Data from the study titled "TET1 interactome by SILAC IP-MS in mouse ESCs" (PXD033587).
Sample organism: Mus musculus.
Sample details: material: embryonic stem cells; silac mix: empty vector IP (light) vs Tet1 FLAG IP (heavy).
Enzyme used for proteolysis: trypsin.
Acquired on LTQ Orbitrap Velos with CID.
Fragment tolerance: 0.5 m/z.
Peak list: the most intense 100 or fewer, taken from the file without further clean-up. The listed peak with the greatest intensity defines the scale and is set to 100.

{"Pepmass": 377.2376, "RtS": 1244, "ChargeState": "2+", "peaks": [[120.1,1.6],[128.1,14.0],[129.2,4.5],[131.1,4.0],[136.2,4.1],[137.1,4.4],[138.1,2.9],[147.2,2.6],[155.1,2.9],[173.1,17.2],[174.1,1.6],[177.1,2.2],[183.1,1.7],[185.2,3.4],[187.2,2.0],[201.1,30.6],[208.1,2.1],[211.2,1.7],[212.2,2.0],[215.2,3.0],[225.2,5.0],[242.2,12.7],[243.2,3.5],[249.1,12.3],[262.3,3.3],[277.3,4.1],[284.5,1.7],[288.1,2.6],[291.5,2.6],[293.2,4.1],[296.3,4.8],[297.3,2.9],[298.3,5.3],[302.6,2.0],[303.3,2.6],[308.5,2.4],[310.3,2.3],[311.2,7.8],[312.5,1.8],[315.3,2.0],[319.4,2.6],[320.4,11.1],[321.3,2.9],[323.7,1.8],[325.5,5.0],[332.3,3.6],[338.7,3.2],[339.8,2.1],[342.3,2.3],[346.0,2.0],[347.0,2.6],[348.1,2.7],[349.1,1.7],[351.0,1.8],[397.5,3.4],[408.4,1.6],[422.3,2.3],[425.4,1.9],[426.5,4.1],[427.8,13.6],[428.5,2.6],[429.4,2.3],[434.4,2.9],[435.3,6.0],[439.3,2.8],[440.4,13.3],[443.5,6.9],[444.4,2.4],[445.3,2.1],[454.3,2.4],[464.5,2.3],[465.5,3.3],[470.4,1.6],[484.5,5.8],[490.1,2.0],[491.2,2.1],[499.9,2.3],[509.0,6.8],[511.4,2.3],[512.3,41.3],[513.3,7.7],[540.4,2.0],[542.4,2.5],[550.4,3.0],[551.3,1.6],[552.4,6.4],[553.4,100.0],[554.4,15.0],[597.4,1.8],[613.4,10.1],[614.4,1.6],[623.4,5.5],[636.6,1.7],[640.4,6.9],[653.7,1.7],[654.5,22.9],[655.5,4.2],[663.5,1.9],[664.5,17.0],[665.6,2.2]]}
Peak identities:
155.1 → y1
212.2 → y2
311.2 → y3
440.4 → y4
553.4 → y5
654.5 → y6
201.1 → b2
542.4 → b5
137.1 → y1-H2O
422.3 → y4-H2O
296.3 → b3-H2O
173.1 → a2
554.4 → y5 isotope
655.5 → y6 isotope
Sequence: VTLEVGK[Label:13C(6)15N(2)] (99%)
PTMs: a heavy SILAC label on K7
Chemical formula: C27[13C]6H60N6[15N]2O11
Mass error: +11.0 ppm
Matched intensity: 39%
Bonds covered: 6 of 6
From protein: Endothelial differentiation-related factor 1 (Edf1, Q9JMG1)
Taxon: Mus musculus